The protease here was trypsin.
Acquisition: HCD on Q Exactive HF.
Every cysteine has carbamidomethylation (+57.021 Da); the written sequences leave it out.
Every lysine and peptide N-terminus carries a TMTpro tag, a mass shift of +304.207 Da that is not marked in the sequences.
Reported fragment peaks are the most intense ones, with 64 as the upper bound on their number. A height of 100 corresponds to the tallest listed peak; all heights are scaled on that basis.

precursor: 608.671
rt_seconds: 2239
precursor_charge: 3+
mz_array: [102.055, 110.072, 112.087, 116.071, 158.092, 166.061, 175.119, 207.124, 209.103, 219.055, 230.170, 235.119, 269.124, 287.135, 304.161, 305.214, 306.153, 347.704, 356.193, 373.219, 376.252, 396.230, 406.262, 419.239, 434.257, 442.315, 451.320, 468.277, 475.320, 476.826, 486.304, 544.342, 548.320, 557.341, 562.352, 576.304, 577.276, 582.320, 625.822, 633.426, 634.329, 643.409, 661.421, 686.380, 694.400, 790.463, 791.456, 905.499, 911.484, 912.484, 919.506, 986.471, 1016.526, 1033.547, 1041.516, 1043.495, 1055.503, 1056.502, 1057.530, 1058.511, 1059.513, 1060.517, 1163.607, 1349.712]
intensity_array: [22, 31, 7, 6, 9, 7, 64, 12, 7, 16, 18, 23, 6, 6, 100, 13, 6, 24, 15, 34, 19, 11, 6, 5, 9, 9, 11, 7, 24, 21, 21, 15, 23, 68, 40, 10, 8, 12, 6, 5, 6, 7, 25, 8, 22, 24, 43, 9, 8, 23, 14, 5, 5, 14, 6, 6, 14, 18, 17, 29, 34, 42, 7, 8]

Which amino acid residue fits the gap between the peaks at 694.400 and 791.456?
The spacing of 97.056 matches proline (P), whose residue mass is 97.053.

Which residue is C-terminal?
Arginine, R.

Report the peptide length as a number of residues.
Residues: 14.

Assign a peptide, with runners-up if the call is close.
AVSVEENPHAIPTR
Match confidence: 0.99

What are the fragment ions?
immonium E 102.055, immonium H 110.072, immonium R-NH3 112.087, y1-NH3 158.092, y1 175.119, int PH-CO 207.124, int HA 209.103, int PH 235.119, tag ion 305.214, y6++ 347.704, y3-NH3 356.193, y3 373.219, b1 376.252, y7++ 396.230, int PHAI 419.239, b2 475.320, y4 486.304, b3-H2O 544.342, y5 557.341, b3 562.352, b9-NH3++ 625.822, a4 633.426, b9++ 634.329, b4-H2O 643.409, b4 661.421, y6 694.400, b5 790.463, y7 791.456, y8 905.499, b6 919.506, b7-NH3 1016.526, b7 1033.547

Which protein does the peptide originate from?
Thiocyanate methyltransferase 1 (HOL1, Q0WP12), residues 201 to 214; number of other genes with the same peptide: 1.

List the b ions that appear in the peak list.
b1, b2, b3, b4, b5, b6, b7 and b9.